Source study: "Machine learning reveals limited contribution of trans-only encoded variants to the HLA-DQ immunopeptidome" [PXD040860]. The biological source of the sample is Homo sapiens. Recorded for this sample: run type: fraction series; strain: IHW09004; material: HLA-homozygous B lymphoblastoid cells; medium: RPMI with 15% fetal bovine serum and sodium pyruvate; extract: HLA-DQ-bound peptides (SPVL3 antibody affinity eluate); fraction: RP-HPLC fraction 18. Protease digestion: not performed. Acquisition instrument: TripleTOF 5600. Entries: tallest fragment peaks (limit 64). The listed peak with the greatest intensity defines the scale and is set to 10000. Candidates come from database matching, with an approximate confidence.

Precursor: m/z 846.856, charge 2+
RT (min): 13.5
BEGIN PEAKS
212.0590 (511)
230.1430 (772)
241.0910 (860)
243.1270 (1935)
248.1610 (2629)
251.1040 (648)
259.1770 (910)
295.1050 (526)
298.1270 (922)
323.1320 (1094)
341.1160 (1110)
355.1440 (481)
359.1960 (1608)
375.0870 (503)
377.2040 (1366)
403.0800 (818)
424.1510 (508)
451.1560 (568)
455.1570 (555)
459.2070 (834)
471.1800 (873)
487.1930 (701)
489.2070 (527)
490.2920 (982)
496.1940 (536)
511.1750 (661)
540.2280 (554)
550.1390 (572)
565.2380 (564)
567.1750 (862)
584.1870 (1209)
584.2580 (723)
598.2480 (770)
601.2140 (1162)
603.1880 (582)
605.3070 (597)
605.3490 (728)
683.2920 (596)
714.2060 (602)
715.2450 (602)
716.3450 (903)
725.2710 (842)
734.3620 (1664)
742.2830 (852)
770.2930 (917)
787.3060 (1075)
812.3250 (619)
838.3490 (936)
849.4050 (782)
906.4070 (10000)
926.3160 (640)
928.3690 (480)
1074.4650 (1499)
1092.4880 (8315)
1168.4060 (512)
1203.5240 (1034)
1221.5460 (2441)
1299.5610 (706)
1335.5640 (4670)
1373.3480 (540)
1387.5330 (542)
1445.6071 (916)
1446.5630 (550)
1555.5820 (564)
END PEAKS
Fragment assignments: 248.1610 y2 +TK, 377.2040 y3 +E, 490.2920 y4 +L, 605.3070 y5 +D, 734.3620 y6 +E, 849.4050 y7 +D, 906.4070 y8 +G, 1092.4880 y9 +W, 1221.5460 y10 +E, 1335.5640 y11 +N, 601.2140 b5, 787.3060 b6 +W, 230.1430 y2-H2O, 359.1960 y3-H2O, 716.3450 y6-H2O, 1074.4650 y9-H2O, 1203.5240 y10-H2O, 1445.6071 y12-H2O, 1446.5630 y12-NH3, 212.0590 b2-H2O, 341.1160 b3-NH3, 455.1570 b4-NH3, 584.1870 b5-NH3, 770.2930 b6-NH3, 838.3490 prec-NH3++, 459.2070 int(DLET), 487.1930 int(NEWG)
Possible peptides: {"DNQNEWGDEDLETK": "very high, 99%"}
Modifications: none
Formula: C69H101N19O31
Calculated monoisotopic mass: 1691.6911 Da
Bond coverage: 10 of 13
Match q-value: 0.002
Neutral mass: 1691.697 Da
Residues the ladder does not order: D1-Q3, T13-K14